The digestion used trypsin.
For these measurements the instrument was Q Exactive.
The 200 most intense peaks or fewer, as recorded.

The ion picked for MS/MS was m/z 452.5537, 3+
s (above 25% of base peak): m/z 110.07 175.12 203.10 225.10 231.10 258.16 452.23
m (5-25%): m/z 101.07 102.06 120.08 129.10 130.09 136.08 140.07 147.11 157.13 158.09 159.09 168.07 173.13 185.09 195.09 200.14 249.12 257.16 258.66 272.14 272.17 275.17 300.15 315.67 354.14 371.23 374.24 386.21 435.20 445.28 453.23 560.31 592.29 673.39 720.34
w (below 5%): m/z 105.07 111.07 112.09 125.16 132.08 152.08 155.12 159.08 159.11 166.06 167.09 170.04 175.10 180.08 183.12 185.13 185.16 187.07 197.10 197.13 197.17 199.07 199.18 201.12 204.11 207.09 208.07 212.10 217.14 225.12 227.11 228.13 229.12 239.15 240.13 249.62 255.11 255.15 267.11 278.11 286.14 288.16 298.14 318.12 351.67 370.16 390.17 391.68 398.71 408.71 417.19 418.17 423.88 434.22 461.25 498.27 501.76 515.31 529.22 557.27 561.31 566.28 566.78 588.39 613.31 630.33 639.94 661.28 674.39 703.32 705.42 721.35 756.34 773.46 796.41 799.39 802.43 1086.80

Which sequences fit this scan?
* SHESVWN(deam)SRPR (99%)

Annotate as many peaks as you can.
102.06 [imm E], 110.07 [imm H], 111.07 [imm H 13C], 112.09 [imm R-NH3], 158.09 [y1-NH3], 159.09 [imm W], 175.12 [y1], 197.10 [a2], 207.09 [b2-H2O], 225.10 [b2], 255.15 [y2-NH3], 258.16 [y4 2+], 258.66 [y4 2+ 13C], 272.17 [y2], 315.67 [y5 2+], 354.14 [b3], 408.71 [y6 2+], 498.27 [y4-NH3], 501.76 [y8 2+], 515.31 [y4], 566.28 [y9 2+], 566.78 [y9 2+ 13C], 613.31 [y5-NH3], 630.33 [y5], 799.39 [y6-NH3]

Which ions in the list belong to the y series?
y1, y2, y4, y5, y6, y8 and y9.

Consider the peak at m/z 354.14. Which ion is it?
Ion b3 is the peak at m/z 354.14: the first 3 residues (SHE), charge 1+.